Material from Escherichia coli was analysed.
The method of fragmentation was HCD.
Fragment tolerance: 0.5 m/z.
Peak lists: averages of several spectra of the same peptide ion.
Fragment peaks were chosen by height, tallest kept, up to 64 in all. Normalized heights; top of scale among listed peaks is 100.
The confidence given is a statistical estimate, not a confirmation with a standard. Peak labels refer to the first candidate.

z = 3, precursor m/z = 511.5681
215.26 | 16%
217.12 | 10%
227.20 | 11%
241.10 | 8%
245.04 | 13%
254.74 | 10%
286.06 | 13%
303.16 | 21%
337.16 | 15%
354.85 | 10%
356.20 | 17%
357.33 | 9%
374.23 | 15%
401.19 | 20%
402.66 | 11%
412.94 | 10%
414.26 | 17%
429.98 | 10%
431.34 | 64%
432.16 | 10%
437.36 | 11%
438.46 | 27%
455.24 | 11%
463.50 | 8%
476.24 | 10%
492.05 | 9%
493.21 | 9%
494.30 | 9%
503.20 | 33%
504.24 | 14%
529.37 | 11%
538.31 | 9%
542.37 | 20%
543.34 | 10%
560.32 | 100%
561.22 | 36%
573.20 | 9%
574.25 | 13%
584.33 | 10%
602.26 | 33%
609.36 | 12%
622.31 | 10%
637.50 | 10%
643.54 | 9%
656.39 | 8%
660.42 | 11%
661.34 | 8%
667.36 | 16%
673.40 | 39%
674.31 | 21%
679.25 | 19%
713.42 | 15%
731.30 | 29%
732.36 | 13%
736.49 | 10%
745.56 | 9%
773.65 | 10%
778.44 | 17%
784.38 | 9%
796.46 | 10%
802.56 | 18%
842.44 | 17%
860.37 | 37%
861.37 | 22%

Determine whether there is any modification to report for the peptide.
Yes. To be listed: oxidation on M1.

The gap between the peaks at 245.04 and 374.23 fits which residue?
Subtraction gives 129.19, which matches the residue mass of glutamate (E) (129.04).

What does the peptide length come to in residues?
Peptide length = 12 residues.

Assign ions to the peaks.
303.16 [y2]; 431.34 [y3]; 560.32 [y4]; 673.40 [y5]; 245.04 [b2]; 374.23 [b3]; 503.20 [b4]; 602.26 [b5]; 731.30 [b6]; 860.37 [b7]; 414.26 [y3-NH3]; 656.39 [y5-NH3]; 356.20 [b3-H2O]; 217.12 [a2]; 432.16 [y3 M+1]; 504.24 [b4 M+1]; 561.22 [y4 M+1]; 674.31 [y5 M+1]; 732.36 [b6 M+1]; 861.37 [b7 M+1]

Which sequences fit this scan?
M[Oxidation]PEEVEELEQQR (99%)

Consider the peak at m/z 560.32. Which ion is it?
m/z 560.32 = y4; the last 4 residues (EQQR), charge 1+.

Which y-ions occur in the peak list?
y2, y3, y4 and y5.

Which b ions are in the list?
b2, b3, b4, b5, b6 and b7.